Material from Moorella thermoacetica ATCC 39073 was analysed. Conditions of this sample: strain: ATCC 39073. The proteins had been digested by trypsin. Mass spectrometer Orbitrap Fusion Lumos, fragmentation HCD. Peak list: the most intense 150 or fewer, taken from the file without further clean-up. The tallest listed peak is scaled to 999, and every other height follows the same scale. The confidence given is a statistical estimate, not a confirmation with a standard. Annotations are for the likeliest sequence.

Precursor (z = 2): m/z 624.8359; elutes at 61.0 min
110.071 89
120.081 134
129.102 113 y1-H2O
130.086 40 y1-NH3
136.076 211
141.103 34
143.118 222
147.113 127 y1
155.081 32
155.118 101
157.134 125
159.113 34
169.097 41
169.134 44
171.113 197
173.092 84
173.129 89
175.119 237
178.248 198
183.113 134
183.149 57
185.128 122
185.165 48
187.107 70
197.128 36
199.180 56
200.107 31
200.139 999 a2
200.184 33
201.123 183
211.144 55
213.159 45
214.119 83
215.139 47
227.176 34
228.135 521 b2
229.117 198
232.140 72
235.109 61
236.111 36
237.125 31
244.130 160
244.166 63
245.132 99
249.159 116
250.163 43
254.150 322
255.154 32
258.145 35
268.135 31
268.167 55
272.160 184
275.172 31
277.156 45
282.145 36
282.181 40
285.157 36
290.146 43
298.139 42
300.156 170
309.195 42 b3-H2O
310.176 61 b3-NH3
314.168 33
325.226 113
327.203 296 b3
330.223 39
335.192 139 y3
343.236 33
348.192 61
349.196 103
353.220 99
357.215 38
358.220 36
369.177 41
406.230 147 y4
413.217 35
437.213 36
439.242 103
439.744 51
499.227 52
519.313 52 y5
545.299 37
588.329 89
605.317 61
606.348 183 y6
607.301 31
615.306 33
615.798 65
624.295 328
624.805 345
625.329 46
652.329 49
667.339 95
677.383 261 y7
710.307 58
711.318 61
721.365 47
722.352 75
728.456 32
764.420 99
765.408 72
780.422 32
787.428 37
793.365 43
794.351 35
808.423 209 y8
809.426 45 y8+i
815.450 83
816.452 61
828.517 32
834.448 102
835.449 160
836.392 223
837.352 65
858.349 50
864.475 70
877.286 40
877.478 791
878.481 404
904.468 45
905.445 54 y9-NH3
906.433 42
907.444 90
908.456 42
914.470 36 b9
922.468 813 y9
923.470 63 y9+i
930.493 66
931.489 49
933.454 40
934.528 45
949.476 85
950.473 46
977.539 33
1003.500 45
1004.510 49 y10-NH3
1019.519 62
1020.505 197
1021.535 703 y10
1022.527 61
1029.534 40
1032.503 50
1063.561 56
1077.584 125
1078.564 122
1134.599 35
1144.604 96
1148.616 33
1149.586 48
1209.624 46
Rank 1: NLVNMASLASTK, 99%
Chemical formula: C52H93N15O18S
Monoisotopic mass: 1247.6544 Da
Share of listed intensity explained: 31%
Bond coverage: 9 of 11
Residues whose order the peaks leave open: N1-L2, S10-T11
Likely co-fragmented peptide: VATVPLYTIDR [z=2] - 171.113 -> b2, 175.119 -> y1, 272.160 -> b3, 290.146 -> y2, 667.339 -> y5, 780.422 -> y6, 877.478 -> y7